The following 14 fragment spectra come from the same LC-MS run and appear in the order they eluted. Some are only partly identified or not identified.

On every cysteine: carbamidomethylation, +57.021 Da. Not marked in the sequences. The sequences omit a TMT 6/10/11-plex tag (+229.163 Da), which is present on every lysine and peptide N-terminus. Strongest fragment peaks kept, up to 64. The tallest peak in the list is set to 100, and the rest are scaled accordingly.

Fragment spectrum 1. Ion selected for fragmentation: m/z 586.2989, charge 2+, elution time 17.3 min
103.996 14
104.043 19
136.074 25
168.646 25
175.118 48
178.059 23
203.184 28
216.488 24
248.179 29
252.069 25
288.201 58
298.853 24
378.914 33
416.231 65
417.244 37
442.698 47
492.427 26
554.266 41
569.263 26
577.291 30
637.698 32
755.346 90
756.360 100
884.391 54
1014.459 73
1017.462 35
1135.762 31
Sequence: ADHSDEIR, 50%
Fragment annotation: 175.118 y1, 288.201 y2, 417.244 y3, 756.360 y6, 416.231 b2, 755.346 b5, 884.391 b6, 442.698 b6^2, 577.291 precursor-H2O^2

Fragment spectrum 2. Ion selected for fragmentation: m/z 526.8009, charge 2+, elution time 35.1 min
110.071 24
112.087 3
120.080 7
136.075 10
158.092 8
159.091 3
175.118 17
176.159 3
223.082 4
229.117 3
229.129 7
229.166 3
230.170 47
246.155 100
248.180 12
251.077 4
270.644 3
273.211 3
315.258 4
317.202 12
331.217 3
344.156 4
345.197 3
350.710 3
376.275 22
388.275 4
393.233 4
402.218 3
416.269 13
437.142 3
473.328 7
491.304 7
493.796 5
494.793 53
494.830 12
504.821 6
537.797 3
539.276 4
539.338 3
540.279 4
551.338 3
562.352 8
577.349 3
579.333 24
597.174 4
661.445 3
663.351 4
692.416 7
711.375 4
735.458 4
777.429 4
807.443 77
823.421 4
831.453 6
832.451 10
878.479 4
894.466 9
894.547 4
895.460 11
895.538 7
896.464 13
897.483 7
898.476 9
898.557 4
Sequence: SVYIDAR, 80%
Fragment annotation: 175.118 y1, 246.155 y2, 317.202 b1, 416.269 b2, 579.333 b3, 692.416 b4, 807.443 b5, 878.479 b6, 158.092 y1-NH3, 229.129 y2-NH3, 344.156 y3-NH3, 388.275 a2, 551.338 a3, 229.117 internal ID, 112.087 immonium R-NH3, 136.075 immonium Y, 230.170 whole tag

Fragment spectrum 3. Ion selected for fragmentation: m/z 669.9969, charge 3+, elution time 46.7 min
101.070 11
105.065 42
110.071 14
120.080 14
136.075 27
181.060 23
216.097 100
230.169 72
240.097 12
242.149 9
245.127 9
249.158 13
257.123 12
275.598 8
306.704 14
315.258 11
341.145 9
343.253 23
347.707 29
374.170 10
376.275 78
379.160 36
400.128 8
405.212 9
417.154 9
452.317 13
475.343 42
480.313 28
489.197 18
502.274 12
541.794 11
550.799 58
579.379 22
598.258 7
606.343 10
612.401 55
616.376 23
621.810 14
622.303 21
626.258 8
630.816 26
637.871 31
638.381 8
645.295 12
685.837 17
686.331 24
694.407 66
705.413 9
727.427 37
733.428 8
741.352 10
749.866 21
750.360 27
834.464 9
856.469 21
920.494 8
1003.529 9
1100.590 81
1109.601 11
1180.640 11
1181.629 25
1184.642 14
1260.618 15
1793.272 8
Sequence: unidentified

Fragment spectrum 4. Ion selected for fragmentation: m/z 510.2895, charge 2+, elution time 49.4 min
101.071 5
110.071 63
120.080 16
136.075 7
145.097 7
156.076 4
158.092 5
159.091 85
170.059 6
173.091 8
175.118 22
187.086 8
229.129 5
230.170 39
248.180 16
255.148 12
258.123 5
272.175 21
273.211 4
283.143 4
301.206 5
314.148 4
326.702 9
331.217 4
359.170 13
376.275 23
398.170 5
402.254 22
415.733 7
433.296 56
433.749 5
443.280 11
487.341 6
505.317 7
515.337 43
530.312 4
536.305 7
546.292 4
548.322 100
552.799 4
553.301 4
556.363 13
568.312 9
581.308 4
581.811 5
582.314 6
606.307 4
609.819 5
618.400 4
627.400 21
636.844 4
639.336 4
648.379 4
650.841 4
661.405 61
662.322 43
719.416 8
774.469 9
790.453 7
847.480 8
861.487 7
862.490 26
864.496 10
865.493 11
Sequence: no peptide assigned
A peptide near this m/z would explain some peaks: AAAIAFAR (2+, m/z 510.31): 175.118 y1, 443.280 b3, 556.363 b4, 627.400 b5, 648.379 y6, 719.416 y7, 774.469 b6

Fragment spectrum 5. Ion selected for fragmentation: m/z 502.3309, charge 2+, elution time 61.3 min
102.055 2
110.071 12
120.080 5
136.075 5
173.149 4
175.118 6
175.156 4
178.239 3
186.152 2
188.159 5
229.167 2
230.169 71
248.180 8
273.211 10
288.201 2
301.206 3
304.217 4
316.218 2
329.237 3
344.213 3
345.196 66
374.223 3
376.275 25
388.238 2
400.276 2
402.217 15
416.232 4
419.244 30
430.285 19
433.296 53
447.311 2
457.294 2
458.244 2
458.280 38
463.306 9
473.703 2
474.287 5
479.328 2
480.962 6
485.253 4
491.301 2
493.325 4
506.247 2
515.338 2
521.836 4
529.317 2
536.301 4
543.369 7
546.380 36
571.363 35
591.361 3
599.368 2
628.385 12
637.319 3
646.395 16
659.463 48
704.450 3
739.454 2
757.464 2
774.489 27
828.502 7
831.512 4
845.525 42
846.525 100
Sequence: unknown

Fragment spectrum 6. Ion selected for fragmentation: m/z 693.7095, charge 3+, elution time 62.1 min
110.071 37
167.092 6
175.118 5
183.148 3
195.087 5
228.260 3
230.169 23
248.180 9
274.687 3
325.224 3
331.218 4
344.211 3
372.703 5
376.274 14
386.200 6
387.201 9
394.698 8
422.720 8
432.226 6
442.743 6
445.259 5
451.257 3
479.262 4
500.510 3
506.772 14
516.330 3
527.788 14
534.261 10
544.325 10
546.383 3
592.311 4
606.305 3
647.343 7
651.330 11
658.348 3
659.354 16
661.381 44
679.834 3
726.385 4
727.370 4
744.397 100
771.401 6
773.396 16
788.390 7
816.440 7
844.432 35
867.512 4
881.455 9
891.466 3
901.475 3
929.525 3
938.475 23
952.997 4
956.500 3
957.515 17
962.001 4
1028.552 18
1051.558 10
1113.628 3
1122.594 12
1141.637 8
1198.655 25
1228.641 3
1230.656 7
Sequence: no peptide assigned

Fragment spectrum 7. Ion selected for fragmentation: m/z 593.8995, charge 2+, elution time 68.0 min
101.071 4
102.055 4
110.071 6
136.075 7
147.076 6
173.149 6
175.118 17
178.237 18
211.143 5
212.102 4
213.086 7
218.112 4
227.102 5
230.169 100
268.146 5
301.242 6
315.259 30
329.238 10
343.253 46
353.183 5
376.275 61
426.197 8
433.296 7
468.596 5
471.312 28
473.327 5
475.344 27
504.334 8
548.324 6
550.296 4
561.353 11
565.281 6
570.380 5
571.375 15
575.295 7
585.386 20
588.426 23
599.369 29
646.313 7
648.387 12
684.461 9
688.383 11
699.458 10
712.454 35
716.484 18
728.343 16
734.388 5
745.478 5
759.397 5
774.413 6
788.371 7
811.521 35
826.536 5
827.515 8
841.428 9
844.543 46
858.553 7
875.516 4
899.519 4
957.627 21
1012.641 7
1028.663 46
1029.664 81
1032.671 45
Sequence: no peptide assigned

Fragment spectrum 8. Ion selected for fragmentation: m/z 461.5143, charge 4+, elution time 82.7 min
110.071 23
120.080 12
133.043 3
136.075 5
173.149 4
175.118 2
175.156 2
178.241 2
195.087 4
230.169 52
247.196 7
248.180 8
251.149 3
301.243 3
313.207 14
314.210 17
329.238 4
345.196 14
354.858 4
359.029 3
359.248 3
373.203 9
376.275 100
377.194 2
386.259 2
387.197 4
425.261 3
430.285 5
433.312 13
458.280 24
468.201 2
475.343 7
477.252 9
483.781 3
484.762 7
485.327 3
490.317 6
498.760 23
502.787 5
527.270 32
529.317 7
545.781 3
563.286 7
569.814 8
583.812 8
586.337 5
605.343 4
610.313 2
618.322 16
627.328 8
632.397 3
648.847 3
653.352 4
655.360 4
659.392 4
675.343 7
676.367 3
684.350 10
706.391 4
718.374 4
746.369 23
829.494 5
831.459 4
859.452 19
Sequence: no peptide assigned

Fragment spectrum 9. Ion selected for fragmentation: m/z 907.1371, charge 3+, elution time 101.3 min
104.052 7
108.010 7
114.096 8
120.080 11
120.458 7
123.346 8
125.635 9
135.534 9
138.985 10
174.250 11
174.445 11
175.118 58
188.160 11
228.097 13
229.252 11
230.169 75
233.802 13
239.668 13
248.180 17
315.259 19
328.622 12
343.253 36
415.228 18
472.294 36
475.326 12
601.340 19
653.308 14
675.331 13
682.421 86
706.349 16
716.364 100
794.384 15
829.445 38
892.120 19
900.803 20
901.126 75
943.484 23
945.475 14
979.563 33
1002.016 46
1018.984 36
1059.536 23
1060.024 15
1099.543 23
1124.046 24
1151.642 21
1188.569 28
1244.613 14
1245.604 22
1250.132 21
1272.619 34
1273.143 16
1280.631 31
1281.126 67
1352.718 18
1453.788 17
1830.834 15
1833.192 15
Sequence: no confident match

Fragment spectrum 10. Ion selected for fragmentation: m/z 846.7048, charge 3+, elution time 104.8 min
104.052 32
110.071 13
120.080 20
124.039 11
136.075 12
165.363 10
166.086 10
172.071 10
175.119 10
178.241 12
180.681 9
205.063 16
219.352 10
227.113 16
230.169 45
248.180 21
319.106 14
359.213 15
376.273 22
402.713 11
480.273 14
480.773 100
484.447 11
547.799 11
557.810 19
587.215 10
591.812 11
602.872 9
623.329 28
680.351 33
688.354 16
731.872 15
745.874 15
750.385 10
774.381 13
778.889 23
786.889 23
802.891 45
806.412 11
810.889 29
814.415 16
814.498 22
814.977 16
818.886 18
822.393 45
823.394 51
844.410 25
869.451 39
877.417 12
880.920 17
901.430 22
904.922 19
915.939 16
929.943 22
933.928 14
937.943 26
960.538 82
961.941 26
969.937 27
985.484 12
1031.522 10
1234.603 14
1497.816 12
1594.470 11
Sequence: unassigned

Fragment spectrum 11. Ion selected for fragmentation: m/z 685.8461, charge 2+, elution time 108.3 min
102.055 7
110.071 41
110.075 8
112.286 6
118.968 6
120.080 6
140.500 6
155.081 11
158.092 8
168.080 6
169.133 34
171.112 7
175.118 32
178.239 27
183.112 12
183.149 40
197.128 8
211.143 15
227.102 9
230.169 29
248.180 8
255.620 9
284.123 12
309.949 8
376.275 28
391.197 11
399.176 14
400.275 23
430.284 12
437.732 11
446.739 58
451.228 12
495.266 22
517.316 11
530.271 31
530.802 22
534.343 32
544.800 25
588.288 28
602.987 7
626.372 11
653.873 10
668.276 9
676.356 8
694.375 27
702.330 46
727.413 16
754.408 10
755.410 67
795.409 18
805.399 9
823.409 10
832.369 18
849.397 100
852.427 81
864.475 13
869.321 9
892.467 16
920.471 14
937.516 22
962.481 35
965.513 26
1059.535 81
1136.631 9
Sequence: unidentified

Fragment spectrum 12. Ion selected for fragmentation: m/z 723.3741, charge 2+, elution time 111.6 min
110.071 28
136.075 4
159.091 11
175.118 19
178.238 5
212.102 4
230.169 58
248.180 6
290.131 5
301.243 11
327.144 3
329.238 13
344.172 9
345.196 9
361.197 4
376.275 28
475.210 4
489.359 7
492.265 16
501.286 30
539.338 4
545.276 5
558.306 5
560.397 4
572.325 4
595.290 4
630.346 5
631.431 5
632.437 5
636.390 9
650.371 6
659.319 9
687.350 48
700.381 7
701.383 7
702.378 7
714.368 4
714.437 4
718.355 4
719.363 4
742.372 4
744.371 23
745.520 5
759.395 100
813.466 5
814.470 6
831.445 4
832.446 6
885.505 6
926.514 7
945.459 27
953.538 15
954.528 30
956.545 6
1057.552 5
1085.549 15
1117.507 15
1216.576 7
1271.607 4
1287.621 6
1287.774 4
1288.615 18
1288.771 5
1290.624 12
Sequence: VGDADGPLMWR, 99%
Fragment annotation: 175.118 y1, 361.197 y2, 702.378 y5, 759.395 y6, 945.459 y8, 1117.507 y10, 329.238 b1, 501.286 b3, 572.325 b4, 687.350 b5, 744.371 b6, 1085.549 b9, 344.172 y2-NH3, 475.210 y3-NH3, 742.372 y6-NH3, 301.243 a1, 1057.552 a9, 714.368 precursor-H2O^2, 159.091 immonium W, 230.169 whole tag

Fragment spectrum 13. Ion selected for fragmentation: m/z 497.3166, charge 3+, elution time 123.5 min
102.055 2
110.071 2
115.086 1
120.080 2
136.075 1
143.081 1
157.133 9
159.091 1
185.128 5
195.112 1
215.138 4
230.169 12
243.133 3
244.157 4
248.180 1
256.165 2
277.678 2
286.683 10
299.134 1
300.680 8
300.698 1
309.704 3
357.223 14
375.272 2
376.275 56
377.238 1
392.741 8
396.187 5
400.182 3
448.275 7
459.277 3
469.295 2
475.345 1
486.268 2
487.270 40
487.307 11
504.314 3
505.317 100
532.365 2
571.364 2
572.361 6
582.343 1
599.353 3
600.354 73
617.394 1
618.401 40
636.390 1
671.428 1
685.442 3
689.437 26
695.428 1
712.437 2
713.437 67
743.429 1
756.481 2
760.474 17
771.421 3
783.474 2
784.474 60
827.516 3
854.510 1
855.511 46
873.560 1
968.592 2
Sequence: no confident match

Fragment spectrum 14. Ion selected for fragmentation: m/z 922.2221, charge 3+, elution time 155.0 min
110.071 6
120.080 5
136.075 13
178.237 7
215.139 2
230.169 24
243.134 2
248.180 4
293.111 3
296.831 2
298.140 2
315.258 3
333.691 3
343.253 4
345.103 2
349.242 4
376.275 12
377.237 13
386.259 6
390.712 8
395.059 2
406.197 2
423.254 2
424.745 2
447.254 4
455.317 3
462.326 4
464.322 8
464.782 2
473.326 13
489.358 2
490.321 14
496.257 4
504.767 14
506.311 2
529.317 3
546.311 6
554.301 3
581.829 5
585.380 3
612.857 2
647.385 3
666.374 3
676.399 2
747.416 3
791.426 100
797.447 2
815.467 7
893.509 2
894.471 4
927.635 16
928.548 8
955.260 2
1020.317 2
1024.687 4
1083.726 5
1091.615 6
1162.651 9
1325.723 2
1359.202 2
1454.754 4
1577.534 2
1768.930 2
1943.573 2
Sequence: unassigned
A peptide near this m/z would explain some peaks: ILEETLYAYELLGVPKPK (3+, m/z 921.89): 376.275 y1, 473.326 y2, 585.380 b3, 815.467 b5, 927.635 y4, 1083.726 y6, 1091.615 b7, 1162.651 b8, 1325.723 b9, 1454.754 b10

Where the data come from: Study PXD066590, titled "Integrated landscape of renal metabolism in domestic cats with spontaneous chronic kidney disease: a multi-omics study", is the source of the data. The sample was obtained from Felis catus. Conditions of this sample: material: kidney cortex. Digested with trypsin. Acquisition was done on Orbitrap Fusion Lumos.